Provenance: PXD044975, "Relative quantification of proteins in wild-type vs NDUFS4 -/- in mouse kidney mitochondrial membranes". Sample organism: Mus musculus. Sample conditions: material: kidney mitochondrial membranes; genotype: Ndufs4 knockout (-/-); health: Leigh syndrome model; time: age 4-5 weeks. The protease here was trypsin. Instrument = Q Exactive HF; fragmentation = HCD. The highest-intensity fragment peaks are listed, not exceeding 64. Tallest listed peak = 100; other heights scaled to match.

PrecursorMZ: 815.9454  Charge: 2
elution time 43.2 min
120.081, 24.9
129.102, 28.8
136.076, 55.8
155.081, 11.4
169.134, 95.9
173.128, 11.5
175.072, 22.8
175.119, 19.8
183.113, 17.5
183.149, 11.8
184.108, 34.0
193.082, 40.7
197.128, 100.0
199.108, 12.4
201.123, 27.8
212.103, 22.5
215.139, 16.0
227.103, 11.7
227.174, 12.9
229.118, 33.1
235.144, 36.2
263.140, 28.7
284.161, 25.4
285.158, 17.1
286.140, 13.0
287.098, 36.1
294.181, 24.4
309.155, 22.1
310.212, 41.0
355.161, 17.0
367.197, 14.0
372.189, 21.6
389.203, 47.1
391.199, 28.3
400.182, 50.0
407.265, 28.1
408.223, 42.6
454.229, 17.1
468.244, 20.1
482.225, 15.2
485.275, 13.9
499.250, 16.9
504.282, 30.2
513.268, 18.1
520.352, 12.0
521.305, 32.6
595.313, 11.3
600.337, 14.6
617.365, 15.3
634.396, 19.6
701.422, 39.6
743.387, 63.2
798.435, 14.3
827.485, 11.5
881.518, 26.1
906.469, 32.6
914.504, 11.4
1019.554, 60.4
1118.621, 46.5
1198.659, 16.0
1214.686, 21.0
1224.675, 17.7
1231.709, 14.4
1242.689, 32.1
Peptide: IDGNLVIRPYTPVSS
Confidence: 99%
Runners-up: none
Modified residues: none; Elemental formula: C73H119N19O23; Precursor mass error: +2.2 ppm; Share of listed intensity explained: 39%; Cleavages seen: 9 of 14; Taxon: Mus musculus
Peak assignments:
136.076 imm Y
175.072 y(2)-H2O
193.082 y(2)
201.123 a(2)
229.118 b(2)
284.161 PVS internal
285.158 GNL internal
286.140 b(3)
287.098 DGN internal
372.189 a(4)
389.203 y(4)
400.182 b(4)
485.275 a(5)
513.268 b(5)
595.313 b(6)-NH3
881.518 b(8)
906.469 y(8)
1019.554 y(9)
1118.621 y(10)
1214.686 y(11)-NH3
1224.675 b(11)-H2O
1231.709 y(11)
1242.689 b(11)